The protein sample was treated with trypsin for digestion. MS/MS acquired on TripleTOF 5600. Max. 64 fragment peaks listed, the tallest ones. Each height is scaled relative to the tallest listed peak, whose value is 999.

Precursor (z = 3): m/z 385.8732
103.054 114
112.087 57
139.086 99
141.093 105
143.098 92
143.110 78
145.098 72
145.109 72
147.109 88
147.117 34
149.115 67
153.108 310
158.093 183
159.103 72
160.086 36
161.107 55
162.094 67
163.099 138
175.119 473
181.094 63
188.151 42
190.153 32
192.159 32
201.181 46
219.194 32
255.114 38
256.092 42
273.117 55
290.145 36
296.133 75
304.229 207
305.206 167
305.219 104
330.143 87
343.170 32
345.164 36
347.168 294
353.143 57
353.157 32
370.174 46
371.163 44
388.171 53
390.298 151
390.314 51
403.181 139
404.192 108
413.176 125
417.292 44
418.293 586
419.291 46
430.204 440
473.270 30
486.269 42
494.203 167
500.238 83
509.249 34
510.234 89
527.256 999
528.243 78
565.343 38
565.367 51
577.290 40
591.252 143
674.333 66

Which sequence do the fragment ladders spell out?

Precursor (3+) at m/z 385.8732: neutral mass 1154.598 Da.

y-ion series, C-terminus onward, starting at 19.018 (water plus a proton):
y1 175.119: +156.101 = R
y2 290.145: +115.026 = D
y3 347.168: +57.023 = G
y4 494.203: +147.035 = M(+15.99)
y5 591.252: +97.049 = P
MH+ exceeds the last y ion by 564.35, corresponding to tentatively F + L/I, after taking off the terminal +304.21, order unknown

b ladder from the N-terminus, baseline proton = 1.007:
b1 418.293: +417.286 = L/I with the terminal +304.21
b2 565.367: +147.074 = F

Spectrum assigned to [iTRAQ8plex]-IFPM[Oxidation]GDR (calc. 1154.606 Da). The ladders do not distinguish L from I.

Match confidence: high, 99%
Assigned peaks: 527.256 = y5-CH4SO; 418.293 = b1; 175.119 = y1; 430.204 = y4-CH4SO; 347.168 = y3; 158.093 = y1-NH3; 494.203 = y4; 390.298 = a1; 591.252 = y5; 330.143 = y3-NH3; 296.133 = y5^2; 112.087 = immonium R-NH3; 273.117 = y2-NH3; 565.367 = b2; 290.145 = y2